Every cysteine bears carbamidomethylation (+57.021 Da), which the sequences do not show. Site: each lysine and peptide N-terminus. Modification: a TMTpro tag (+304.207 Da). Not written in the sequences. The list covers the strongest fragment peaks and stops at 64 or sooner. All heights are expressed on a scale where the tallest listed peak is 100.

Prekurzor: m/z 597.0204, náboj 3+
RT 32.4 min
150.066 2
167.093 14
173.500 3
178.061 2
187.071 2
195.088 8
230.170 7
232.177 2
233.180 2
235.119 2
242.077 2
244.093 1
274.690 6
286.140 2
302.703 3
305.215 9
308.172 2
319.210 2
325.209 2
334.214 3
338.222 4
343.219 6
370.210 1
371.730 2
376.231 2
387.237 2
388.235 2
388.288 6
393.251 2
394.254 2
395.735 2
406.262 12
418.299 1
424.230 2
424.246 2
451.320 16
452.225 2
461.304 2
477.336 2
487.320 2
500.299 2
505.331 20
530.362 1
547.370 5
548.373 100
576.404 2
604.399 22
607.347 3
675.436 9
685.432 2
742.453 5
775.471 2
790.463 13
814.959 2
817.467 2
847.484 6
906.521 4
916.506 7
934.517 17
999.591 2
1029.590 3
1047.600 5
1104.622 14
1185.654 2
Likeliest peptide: TVVADGSLGHPK, 0.99
Chemical formula: C67[13C]14H135N17[15N]4O23
Peak assignments:
- y1, 451.320
- y2, 548.373
- y2^2, 274.690
- y3, 685.432
- y3^2, 343.219
- y4, 742.453
- y4^2, 371.730
- y7, 999.591
- y7^2, 500.299
- y9, 1185.654
- b1, 406.262
- b2, 505.331
- b3, 604.399
- b4, 675.436
- b5, 790.463
- b6, 847.484
- b7, 934.517
- b8, 1047.600
- b9, 1104.622
- y2-H2O, 530.362
- b2-H2O, 487.320
- b7-H2O, 916.506
- b8-H2O, 1029.590
- a2, 477.336
- a3, 576.404
- a7, 906.521
- int GH-CO, 167.093
- int AD, 187.071
- int GH, 195.088
- int HP, 235.119
- int ADG, 244.093
- int VAD, 286.140
- int LGH, 308.172
- intact tag, 305.215

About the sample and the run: Species: Rattus norvegicus. The peptides come from proteins digested with trypsin. Setup: Orbitrap Fusion, HCD.